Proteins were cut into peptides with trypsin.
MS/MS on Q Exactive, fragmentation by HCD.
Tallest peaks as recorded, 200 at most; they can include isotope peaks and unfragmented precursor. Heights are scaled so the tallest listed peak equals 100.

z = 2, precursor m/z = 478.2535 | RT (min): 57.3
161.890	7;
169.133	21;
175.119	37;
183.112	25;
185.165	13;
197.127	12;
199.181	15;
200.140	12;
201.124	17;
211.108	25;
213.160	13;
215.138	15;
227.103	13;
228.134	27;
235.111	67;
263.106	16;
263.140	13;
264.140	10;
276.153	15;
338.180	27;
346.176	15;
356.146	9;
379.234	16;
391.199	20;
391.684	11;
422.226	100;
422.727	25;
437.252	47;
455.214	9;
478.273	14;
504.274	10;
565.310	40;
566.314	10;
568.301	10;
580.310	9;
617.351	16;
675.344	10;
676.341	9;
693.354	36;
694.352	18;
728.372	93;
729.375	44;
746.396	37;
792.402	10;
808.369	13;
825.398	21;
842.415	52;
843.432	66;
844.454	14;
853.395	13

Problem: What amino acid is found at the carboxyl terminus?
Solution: R = arginine.

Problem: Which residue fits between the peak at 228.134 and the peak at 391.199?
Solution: The gap equals 163.065 and corresponds to tyrosine (Y), which has a residue mass of 163.063.

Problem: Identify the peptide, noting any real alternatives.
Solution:
* LNYQVYR: firm

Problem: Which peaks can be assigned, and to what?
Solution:
y5: 728.372
y6: 842.415
y3: 437.252
y5 isotope: 729.375
y4: 565.310
y1: 175.119
y2: 338.180
b2: 228.134
b2-NH3: 211.108
b3: 391.199
a2: 200.140
y4 isotope: 566.314